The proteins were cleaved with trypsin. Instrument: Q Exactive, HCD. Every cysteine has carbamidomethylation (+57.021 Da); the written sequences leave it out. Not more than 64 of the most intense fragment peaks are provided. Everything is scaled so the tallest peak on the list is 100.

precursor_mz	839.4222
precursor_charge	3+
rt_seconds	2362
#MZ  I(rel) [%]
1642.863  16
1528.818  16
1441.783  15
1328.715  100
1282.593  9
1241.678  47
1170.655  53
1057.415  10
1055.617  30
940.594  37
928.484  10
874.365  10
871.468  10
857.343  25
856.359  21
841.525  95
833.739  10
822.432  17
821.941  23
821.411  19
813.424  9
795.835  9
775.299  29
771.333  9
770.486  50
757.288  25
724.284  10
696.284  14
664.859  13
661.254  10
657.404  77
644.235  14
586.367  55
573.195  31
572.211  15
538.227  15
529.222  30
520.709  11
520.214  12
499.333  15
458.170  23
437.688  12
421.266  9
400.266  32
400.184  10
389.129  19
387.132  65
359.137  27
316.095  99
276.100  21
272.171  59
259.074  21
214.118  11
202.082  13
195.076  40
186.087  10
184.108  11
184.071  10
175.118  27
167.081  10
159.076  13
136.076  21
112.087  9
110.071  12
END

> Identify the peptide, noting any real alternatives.
QM(+15.99)GAADANVNSLSADDVALASVKPR
Probability correct: 99%

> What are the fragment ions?
- 112.087: R-NH3 immonium
- 159.076: int. SA
- 175.118: y1
- 184.071: int. NS-H2O
- 186.087: int. AN
- 202.082: int. NS
- 214.118: int. NV
- 259.074: b2-NH3
- 272.171: y2
- 276.100: b2
- 316.095: b3-NH3
- 387.132: b4-NH3
- 389.129: int. SADD
- 400.184: int. DANV
- 400.266: y3
- 421.266: y8++
- 458.170: b5-NH3
- 499.333: y4
- 572.211: b6-H2O
- 573.195: b6-NH3
- 586.367: y5
- 644.235: b7-NH3
- 657.404: y6
- 661.254: b7
- 664.859: y13++
- 757.288: b8-H2O
- 770.486: y7
- 775.299: b8
- 813.424: y16-NH3++
- 821.941: y16++
- 833.739: precursor-NH3+++
- 841.525: y8
- 856.359: b9-H2O
- 857.343: b9-NH3
- 871.468: y17++
- 874.365: b9
- 928.484: y18++
- 940.594: y9
- 1055.617: y10
- 1170.655: y11
- 1241.678: y12
- 1282.593: b14-CH4SO
- 1328.715: y13
- 1441.783: y14
- 1528.818: y15
- 1642.863: y16